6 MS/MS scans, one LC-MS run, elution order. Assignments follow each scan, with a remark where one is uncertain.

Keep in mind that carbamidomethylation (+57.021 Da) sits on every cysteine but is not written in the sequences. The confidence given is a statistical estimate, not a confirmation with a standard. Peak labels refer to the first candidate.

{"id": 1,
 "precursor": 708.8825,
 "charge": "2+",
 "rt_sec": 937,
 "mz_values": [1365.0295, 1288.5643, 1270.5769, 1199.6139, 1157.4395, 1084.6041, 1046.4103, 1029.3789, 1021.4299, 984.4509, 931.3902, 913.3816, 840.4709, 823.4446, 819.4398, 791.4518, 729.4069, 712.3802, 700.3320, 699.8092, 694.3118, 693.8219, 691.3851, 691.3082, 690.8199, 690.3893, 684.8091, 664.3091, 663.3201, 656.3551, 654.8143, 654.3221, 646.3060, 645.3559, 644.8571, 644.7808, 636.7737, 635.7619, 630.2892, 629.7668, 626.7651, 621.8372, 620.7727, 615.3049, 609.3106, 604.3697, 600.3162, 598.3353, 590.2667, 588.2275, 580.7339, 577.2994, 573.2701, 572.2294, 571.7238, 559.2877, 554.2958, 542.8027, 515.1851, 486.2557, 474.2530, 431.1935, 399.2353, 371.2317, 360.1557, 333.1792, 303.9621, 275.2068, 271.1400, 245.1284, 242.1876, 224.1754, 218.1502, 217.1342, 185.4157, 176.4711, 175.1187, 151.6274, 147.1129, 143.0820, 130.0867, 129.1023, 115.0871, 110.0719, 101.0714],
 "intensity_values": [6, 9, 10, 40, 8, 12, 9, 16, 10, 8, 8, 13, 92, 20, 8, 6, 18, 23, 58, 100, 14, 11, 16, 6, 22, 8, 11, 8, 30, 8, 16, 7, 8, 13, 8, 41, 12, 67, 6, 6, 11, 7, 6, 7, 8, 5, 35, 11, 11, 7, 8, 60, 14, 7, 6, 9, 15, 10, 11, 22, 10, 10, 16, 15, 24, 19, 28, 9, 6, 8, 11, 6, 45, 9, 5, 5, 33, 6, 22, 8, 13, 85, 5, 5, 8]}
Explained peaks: -
What it could be: no confident match

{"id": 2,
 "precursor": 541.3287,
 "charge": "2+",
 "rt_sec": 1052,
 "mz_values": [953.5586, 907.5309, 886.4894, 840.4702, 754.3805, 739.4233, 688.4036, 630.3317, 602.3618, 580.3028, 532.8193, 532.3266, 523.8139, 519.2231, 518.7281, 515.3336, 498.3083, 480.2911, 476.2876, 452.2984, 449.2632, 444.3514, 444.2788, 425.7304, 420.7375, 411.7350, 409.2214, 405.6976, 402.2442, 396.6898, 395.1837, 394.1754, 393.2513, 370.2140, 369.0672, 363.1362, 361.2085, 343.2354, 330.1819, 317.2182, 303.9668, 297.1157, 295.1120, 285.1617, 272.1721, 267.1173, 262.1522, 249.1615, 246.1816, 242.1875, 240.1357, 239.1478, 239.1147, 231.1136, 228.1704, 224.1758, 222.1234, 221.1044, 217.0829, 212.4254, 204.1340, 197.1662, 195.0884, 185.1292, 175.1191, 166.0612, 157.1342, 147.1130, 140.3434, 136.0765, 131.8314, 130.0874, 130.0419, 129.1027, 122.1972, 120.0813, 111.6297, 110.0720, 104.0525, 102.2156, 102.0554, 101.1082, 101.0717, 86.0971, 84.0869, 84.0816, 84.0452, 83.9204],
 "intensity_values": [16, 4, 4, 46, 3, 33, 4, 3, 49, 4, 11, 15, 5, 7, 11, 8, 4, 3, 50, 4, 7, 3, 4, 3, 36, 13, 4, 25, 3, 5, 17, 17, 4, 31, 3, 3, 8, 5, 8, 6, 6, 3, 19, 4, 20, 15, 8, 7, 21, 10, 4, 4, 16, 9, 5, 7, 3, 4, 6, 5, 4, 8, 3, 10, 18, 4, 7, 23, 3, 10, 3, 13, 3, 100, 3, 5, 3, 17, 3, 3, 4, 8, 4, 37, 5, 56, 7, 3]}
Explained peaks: 175.1191: y1, 402.2442: y3, 515.3336: y4, 602.3618: y5, 739.4233: y6, 370.2140: y6^2, 840.4702: y7, 420.7375: y7^2, 953.5586: y8, 242.1875: b2, 343.2354: b3, 480.2911: b4, 907.5309: b8, 498.3083: y4-NH3, 361.2085: y6-H2O^2, 411.7350: y7-H2O^2, 224.1758: b2-H2O, 101.1082: a1, 452.2984: a4, 532.3266: prec-H2O^2, 532.8193: prec-NH3^2, 84.0816: imm K-NH3, 86.0971: imm L/I, 110.0720: imm H
What it could be:
* KLTHSLNIR - 0.99
Share of listed intensity explained: 43%

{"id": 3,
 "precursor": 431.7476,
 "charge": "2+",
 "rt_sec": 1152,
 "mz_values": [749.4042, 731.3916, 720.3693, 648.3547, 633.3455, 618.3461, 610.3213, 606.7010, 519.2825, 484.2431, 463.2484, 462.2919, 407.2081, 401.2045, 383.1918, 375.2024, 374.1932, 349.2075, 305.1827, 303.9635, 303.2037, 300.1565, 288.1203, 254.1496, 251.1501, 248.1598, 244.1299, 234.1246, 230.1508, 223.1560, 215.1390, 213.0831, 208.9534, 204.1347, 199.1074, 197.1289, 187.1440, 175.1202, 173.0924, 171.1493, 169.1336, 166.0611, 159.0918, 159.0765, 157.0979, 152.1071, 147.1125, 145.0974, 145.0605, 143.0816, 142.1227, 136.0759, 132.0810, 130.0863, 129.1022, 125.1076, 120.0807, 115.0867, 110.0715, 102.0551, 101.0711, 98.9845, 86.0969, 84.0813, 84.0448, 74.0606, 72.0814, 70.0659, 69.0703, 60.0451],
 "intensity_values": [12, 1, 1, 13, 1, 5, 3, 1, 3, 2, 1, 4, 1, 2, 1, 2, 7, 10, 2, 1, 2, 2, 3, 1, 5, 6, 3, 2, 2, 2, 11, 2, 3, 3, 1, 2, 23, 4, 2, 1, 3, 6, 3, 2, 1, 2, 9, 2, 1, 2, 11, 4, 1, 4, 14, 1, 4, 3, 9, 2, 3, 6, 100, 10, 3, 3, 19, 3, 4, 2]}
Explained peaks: 147.1125: y1, 248.1598: y2, 349.2075: y3, 462.2919: y4, 648.3547: y6, 749.4042: y7, 375.2024: y7^2, 215.1390: b2, 401.2045: b4, 129.1022: y1-H2O, 130.0863: y1-NH3, 230.1508: y2-H2O, 731.3916: y7-H2O, 197.1289: b2-H2O, 254.1496: b3-H2O, 383.1918: b4-H2O, 187.1440: a2, 159.0765: int TG, 288.1203: int TGE, 300.1565: int GEI, 74.0606: imm T, 84.0448: imm E-H2O, 84.0813: imm K-NH3, 86.0969: imm L/I, 102.0551: imm E
What it could be:
* ITGEITTK - 0.99
Share of listed intensity explained: 62%

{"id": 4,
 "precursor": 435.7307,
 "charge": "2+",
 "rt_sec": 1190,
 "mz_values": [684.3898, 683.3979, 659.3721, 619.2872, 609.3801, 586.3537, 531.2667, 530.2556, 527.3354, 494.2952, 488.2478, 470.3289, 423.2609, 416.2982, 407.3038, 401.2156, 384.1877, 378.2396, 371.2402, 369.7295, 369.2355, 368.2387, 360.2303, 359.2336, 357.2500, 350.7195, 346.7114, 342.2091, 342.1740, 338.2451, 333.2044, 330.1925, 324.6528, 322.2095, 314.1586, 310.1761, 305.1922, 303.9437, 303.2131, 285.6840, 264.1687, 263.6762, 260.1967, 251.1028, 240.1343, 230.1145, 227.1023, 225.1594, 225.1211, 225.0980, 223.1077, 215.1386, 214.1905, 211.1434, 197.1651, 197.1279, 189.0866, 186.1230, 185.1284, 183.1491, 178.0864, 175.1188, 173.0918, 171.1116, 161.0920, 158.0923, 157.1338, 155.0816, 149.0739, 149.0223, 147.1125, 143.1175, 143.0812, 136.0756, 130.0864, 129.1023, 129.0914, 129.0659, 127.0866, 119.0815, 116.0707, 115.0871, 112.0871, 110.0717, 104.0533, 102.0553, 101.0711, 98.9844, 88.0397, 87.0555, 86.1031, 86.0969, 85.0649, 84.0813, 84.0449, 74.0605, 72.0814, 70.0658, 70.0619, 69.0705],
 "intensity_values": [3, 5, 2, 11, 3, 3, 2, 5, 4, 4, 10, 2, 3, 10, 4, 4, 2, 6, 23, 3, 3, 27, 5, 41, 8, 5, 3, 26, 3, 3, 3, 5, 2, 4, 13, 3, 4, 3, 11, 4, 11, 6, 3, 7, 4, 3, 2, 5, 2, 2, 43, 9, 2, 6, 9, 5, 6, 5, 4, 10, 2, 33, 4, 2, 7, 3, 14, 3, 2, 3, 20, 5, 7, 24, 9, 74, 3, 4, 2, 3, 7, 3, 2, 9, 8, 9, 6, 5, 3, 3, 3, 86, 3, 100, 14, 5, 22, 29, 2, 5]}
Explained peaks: 147.1125: y1, 310.1761: y2, 423.2609: y3, 494.2952: y4, 189.0866: b2, 129.1023: y1-H2O, 130.0864: y1-NH3, 161.0920: a2, 74.0605: imm T, 84.0813: imm K-NH3, 86.0969: imm L/I, 136.0756: imm Y
What it could be:
* STSTAIYK - 0.65
* something unlisted - 0.35

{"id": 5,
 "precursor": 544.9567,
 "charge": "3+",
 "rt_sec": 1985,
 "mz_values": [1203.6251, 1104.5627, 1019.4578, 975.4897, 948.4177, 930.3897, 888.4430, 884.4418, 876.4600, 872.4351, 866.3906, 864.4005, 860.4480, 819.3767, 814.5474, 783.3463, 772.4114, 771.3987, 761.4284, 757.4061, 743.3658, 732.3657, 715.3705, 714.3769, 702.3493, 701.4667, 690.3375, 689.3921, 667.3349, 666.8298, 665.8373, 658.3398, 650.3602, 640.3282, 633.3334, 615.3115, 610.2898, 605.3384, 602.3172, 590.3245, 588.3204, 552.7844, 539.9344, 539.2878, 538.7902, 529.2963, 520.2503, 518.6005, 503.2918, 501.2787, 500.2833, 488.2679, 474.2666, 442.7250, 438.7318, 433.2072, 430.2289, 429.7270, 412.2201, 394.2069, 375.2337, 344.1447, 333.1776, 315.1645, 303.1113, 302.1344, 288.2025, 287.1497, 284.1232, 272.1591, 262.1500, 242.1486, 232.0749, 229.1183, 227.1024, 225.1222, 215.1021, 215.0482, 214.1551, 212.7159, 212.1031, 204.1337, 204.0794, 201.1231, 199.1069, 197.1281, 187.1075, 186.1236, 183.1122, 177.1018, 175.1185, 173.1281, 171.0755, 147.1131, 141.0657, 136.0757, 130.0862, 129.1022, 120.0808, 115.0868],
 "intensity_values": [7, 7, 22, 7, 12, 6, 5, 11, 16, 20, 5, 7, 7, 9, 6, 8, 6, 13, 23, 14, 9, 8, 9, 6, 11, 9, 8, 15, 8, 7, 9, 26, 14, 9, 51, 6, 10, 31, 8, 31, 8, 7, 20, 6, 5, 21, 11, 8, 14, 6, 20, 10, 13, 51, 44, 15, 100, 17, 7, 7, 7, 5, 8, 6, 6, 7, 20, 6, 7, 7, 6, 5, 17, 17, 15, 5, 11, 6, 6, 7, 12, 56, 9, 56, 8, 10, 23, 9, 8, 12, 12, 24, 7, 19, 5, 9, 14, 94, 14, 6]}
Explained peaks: 147.1131: y1, 204.1337: y2, 333.1776: y3, 430.2289: y4, 529.2963: y5, 658.3398: y6, 757.4061: y7, 872.4351: y8, 520.2503: b4, 633.3334: b5, 761.4284: b6, 876.4600: b7, 438.7318: b7^2, 488.2679: b8^2, 1104.5627: b9, 552.7844: b9^2, 1203.6251: b10, 602.3172: b10^2, 715.3705: b12^2, 129.1022: y1-H2O, 130.0862: y1-NH3, 186.1236: y2-H2O, 187.1075: y2-NH3, 315.1645: y3-H2O, 412.2201: y4-H2O, 640.3282: y6-H2O, 287.1497: b2-NH3, 429.7270: b7-H2O^2, 605.3384: a5, 539.2878: prec-NH3^3, 284.1232: int PEG, 344.1447: int DVE, 120.0808: imm F
What it could be:
* FRESLKDVEVPEGK - 0.99
Share of listed intensity explained: 48%
Looks chimeric with: QLDEKDAM(+15.99)VSQLSR (3+, m/z 545.94): 175.1185: y1, 242.1486: b2, 262.1500: y2, 375.2337: y3, 503.2918: y4, 590.3245: y5, 689.3921: y6

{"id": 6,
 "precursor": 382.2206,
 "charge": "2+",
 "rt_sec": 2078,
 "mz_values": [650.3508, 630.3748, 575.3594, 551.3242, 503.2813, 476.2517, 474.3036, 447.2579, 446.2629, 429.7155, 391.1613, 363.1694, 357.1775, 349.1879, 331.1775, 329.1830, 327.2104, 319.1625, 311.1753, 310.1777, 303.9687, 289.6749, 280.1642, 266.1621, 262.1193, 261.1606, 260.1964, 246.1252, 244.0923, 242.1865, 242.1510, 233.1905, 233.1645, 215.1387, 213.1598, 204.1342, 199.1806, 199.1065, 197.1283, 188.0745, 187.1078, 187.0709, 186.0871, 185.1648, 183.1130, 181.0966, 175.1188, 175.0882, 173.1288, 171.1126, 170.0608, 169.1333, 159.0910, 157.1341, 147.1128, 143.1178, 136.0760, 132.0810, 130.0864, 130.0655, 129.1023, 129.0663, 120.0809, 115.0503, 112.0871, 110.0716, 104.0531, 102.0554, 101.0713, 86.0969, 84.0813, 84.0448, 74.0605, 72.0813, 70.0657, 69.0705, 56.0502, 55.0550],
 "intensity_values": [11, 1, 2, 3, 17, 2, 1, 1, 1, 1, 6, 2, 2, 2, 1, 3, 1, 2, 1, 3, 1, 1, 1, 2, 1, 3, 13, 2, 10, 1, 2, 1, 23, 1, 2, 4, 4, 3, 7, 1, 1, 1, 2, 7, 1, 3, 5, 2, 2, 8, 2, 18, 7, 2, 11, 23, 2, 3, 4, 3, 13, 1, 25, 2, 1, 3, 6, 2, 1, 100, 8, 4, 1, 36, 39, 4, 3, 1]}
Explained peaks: 147.1128: y1, 260.1964: y2, 446.2629: y4, 503.2813: y5, 650.3508: y6, 261.1606: b2, 129.1023: y1-H2O, 130.0864: y1-NH3, 242.1865: y2-H2O, 233.1645: a2, 115.0503: int GG, 187.0709: int GE, 244.0923: int GGE, 262.1193: int FGG, 357.1775: int GGEI, 391.1613: int FGGE, 84.0448: imm E-H2O, 84.0813: imm K-NH3, 86.0969: imm L/I, 102.0554: imm E, 120.0809: imm F
What it could be:
* IFGGEIK - 0.75
* something unlisted - 0.25

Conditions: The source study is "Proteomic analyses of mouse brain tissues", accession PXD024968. Source organism: Mus musculus. The proteins underwent trypsin digestion. Spectra were recorded on Q Exactive HF using HCD fragmentation.